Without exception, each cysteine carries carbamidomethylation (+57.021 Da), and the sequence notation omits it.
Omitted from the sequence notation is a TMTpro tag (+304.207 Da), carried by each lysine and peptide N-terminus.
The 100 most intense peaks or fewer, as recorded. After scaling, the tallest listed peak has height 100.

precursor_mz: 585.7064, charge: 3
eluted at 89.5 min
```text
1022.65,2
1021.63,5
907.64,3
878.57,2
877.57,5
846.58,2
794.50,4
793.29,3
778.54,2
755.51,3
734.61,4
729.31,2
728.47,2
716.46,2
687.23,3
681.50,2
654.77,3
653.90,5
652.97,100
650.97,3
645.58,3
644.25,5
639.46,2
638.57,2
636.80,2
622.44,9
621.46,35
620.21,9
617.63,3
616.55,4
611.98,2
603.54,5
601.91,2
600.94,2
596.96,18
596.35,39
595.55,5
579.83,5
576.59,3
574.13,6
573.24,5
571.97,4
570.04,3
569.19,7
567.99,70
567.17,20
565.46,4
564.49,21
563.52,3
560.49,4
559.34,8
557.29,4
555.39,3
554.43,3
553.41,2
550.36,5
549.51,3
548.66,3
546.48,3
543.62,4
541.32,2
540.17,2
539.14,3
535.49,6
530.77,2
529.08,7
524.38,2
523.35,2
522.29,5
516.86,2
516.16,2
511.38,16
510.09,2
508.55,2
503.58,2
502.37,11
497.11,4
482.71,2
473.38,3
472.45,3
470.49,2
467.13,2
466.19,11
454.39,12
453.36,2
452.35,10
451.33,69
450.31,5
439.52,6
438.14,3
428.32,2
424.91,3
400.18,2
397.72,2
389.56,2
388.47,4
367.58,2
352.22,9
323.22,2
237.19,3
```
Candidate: GLFTAINLGLK (near certain)
Molecular formula: C70[13C]14H141N15[15N]4O20
Precursor mass error: +1.3 ppm
Intensity explained: 46%
Cleavages seen: 6 of 10
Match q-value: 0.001
Observed mass: 1754.097 Da
Order not shown by the fragments: G1-A5
Assigned peaks: 451.33 y1; 452.35 y1 13C; 454.39 b6++; 502.37 b7-H2O++; 511.38 b7++; 564.49 y2; 565.46 y2 13C; 596.35 b9++; 621.46 y3; 652.97 b10++; 734.61 y4; 794.50 b5; 907.64 b6; 1021.63 b7; 1022.65 b7 13C

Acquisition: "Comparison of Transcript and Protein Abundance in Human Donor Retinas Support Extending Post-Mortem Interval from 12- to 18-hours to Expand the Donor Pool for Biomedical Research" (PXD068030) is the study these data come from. Sample source (organism): Homo sapiens. Digestion was done with trypsin. Spectra were acquired by CID fragmentation; the instrument was Orbitrap Eclipse. Fragment m/z values are accurate only to about 0.5.